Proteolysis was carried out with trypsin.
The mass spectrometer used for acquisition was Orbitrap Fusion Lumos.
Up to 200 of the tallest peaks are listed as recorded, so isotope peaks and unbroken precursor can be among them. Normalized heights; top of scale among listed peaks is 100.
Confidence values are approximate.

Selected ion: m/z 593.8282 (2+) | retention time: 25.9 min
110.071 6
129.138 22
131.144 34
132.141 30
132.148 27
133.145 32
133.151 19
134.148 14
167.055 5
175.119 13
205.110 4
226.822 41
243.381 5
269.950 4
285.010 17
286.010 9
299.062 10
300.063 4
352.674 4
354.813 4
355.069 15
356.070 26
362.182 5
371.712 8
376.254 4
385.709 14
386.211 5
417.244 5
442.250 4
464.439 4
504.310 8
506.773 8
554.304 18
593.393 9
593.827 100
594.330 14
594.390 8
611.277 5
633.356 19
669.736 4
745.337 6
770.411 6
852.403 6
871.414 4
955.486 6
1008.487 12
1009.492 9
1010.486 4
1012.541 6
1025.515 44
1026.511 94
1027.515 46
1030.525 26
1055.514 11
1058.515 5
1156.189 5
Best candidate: [TMTpro]-AQEHLER, 99%
Modified residues: a TMTpro tag on the N-terminus
Elemental formula: C44[13C]7H84N14[15N]2O16
Theoretical neutral mass: 1185.6427 Da
Bonds covered: 6 of 6
Neutral mass: 1185.642 Da
Order not fixed by the main ion series: none
Fragment assignments: 175.12: y(1) | 417.24: y(3) | 554.30: y(4) | 376.25: b(1) | 504.31: b(2) | 633.36: b(3) | 770.41: b(4) | 385.71: b(4)++ | 442.25: b(5)++ | 1012.54: b(6) | 506.77: b(6)++ | 593.83: prec++ | 110.07: imm H | 129.14: reporter | 131.14: reporter | 132.14: reporter | 132.15: reporter | 133.15: reporter | 133.15: reporter | 134.15: reporter | 386.21: b(4)++ 13C | 594.33: prec++ 13C